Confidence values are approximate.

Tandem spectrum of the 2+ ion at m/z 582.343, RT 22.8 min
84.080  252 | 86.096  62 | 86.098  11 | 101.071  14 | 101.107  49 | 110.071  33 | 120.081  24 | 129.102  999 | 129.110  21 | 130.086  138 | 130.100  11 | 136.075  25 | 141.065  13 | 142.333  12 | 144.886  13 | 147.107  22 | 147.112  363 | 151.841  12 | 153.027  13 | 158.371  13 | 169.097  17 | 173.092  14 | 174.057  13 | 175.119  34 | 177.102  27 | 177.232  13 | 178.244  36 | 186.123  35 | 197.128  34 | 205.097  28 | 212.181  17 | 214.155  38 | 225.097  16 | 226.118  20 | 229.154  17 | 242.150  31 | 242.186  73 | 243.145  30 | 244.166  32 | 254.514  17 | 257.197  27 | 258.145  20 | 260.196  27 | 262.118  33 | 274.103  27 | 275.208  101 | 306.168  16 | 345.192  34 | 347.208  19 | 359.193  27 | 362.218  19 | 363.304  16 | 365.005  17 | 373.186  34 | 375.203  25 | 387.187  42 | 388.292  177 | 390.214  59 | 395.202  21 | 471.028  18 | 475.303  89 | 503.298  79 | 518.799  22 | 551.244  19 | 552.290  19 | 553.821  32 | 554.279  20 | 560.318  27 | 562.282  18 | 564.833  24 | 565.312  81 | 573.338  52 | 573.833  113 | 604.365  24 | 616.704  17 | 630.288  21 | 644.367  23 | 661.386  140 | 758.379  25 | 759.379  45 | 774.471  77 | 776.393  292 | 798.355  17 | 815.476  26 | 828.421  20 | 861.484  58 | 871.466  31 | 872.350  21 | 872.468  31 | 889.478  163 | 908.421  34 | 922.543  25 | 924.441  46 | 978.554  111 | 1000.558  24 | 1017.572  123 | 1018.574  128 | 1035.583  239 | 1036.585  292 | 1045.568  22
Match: KGGFIGTDLKK [secure]
PTMs: none
Monoisotopic mass: 1162.6710 Da
Matched intensity: 79%
Backbone bonds with an ion: 9 of 10
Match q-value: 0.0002
Order taken from the database: T7-D8
Identified fragments:
y1	147.11
y2	275.21
y3	388.29
y5	604.37
y6	661.39
y7	774.47
y9	978.55
y10	1035.58
b2	186.12
b3	243.15
b4	390.21
b5	503.30
b6	560.32
b8	776.39
b9	889.48
b10	1017.57
y1-H2O	129.10
y1-NH3	130.09
y2-H2O	257.20
y6-NH3	644.37
b2-NH3	169.10
b3-NH3	226.12
b4-NH3	373.19
b8-H2O	758.38
b9-H2O	871.47
a1	101.11
a4	362.22
a5	475.30
a9	861.48
p-H2O(2+)	573.34
p-NH3(2+)	573.83
internal GF-CO	177.10
internal GF	205.10
internal LK	242.19
internal GGF	262.12
internal GTD	274.10
internal GGFI	375.20
internal IGTD	387.19
immonium K-NH3	84.08
immonium L/I	86.10
immonium F	120.08
b9-H2O M+1	872.47
b10 M+1	1018.57
y10 M+1	1036.59

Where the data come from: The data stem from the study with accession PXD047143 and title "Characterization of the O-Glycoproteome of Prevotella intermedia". In terms of species, the sample is from Prevotella intermedia ATCC 25611 = DSM 20706. Experimental condition: strain: ATCC 25611. The peptides result from digestion with trypsin. Fragment spectra were generated by HCD and measured on Orbitrap Fusion Lumos.